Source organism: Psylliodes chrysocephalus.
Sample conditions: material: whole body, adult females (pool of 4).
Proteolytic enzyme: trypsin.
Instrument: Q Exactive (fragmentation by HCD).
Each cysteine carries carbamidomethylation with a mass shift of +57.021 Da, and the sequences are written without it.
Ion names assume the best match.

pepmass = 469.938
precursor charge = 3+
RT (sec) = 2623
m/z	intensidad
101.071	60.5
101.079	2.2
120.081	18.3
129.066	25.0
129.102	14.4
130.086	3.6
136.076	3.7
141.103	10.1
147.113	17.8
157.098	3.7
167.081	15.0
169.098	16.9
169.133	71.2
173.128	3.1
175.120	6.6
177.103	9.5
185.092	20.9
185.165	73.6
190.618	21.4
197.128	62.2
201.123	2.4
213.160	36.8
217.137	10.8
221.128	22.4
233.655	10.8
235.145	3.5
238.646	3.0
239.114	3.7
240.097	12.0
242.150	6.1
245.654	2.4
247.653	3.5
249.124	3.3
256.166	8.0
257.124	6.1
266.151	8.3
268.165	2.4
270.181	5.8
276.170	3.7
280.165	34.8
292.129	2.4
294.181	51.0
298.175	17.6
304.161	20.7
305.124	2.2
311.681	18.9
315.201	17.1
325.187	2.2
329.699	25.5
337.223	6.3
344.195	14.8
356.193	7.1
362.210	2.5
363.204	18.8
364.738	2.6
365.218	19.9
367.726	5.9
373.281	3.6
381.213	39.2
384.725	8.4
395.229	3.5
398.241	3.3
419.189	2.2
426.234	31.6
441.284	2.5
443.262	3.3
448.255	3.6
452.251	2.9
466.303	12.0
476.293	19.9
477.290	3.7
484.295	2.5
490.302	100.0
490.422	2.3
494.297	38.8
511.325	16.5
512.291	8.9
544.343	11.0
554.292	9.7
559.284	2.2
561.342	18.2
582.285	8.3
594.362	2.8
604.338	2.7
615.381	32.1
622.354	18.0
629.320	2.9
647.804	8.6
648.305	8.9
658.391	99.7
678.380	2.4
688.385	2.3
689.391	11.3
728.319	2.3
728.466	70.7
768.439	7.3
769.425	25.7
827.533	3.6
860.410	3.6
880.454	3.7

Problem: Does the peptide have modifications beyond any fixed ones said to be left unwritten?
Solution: No modifications to list.

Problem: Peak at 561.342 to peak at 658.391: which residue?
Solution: The two peaks differ by 97.049; this matches proline (P), residue mass 97.053.

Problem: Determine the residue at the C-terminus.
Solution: Lysine (K).

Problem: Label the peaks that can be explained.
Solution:
imm Q: 101.071
imm F: 120.081
y1-H2O+: 129.102
y1-NH3+: 130.086
int. PA-CO: 141.103
y1+: 147.113
int. PS-CO: 157.098
int. PS-H2O: 167.081
int. PA: 169.098
a2+: 169.133
int. SL-CO: 173.128
int. PS: 185.092
b2+: 197.128
int. SL: 201.123
int. LQ: 242.150
y4++: 245.654
int. QQ: 257.124
int. PAP: 266.151
int. APV: 268.165
b3-H2O+: 276.170
int. PSL-H2O: 280.165
b3+: 294.181
int. PSL: 298.175
y6++: 329.699
int. PVF: 344.195
b4-H2O+: 363.204
int. PAPV: 365.218
b4+: 381.213
int. PSLQ: 426.234
a5+: 466.303
y4+: 490.302
b5+: 494.297
int. PSLQQ: 554.292
y5+: 561.342
a6+: 594.362
b6-H2O+: 604.338
b6+: 622.354
y6+: 658.391
y7-NH3+: 769.425

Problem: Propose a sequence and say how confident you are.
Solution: PVPSLQQPAPVFK [high]
Probably co-isolated: LVIAGNLLK/2 at m/z 470.81, with b2+ 213.160, y3+ 373.281, y5+ 544.343, y6+ 615.381, y7+ 728.466, y8+ 827.533